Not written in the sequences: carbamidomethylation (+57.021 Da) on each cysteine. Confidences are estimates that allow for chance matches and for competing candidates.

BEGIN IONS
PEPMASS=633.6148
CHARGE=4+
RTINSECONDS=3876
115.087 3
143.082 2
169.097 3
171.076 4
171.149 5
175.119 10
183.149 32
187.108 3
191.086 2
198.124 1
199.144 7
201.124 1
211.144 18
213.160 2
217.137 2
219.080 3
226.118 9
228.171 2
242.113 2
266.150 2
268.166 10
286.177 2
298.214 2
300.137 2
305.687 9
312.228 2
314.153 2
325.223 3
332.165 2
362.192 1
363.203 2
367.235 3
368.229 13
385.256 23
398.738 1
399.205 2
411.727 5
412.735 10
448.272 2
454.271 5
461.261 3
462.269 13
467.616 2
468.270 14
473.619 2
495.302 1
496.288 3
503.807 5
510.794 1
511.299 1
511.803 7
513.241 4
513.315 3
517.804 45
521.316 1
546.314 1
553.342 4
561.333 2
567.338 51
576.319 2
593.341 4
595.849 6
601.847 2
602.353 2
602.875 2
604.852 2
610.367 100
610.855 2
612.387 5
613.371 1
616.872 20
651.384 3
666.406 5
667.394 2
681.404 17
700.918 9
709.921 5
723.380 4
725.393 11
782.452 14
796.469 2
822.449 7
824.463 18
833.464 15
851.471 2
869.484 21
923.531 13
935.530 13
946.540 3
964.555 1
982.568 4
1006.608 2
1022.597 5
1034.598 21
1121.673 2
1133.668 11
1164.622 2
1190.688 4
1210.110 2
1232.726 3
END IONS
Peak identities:
y1 +R 175.12
y3 +PI 385.26
y4 +Q 513.32
y5 +P 610.37
y5++ 305.69
y6 +A 681.40
y7 +T 782.45
y8 +S 869.48
y9 +L 982.57
b2 +PL 211.14
b5 +PGR 521.32
b7 +SD 723.38
b7++ 362.19
b8 +V 822.45
b8++ 411.73
b9 +L 935.53
b9++ 468.27
b10 +V 1034.60
b10++ 517.80
b11 +V 1133.67
b11++ 567.34
b12 +V 1232.73
b12++ 616.87
b13++ +V 666.41
b14++ +S 709.92
y3-NH3 368.23
y4-H2O 495.30
y4-NH3 496.29
y5-NH3 593.34
y8-H2O 851.47
y9-H2O 964.56
b14-H2O++ 700.92
a2 183.15
a10 1006.61
AP internal 169.10
VV-CO internal 171.15
VS internal 187.11
SM-CO internal 191.09
PQ-CO internal 198.12
VV internal 199.14
LS internal 201.12
VL internal 213.16
SM internal 219.08
PQ internal 226.12
LPG internal 268.17
VVS internal 286.18
VVV internal 298.21
VLV internal 312.23
SML-H2O internal 314.15
SML internal 332.17
PGRSD internal 513.24
Peptide: PLPGRSDVLVVVVSMLSTAPQPIR
Conf.: 99%
Mods: none
Calculated monoisotopic mass: 2530.4305 Da
Explained intensity: 74%
Source protein: ADP-ribosylation factor-binding protein GGA1 (GGA1, Q9UJY5)
Location: 533-556
Organism: Homo sapiens
Observed mass: 2530.430 Da
Order not fixed by the main ion series: P1-L2, P3-R5, S6-D7, P22-I23

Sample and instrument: Biological source: Homo sapiens. Ion dissociation was performed by HCD.